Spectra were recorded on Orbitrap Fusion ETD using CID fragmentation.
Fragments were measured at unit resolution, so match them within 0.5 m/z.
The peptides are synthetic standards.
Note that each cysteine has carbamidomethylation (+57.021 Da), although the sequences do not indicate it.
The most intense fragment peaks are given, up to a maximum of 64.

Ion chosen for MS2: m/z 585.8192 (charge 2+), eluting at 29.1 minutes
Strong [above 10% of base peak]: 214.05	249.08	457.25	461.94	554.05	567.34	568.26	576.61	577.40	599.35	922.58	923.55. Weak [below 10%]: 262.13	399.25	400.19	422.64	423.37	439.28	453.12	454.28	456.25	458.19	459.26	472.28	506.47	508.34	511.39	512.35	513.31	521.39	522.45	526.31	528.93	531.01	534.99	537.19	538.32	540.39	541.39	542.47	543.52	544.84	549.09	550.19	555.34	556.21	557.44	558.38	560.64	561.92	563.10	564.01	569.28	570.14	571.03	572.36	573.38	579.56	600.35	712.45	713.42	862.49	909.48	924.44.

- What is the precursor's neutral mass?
  Neutral mass: 1169.624 Da; formula: (m/z − 1.00728) × 2.

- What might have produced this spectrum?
  TM[Oxidation]PLLSLHSR (99%)

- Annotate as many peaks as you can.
  262.13 -> y2+ | 399.25 -> y3+ | 512.35 -> y4+ | 599.35 -> y5+ | 712.45 -> y6+ | 922.58 -> y8+ | 461.94 -> y8++ | 249.08 -> b2+ | 459.26 -> b4+ | 572.36 -> b5+ | 909.48 -> b8+ | 576.61 -> p-H2O++ | 400.19 -> y3+ 13C | 513.31 -> y4+ 13C | 573.38 -> b5+ 13C | 600.35 -> y5+ 13C | 713.42 -> y6+ 13C | 923.55 -> y8+ 13C

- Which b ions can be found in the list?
  b2, b4, b5 and b8.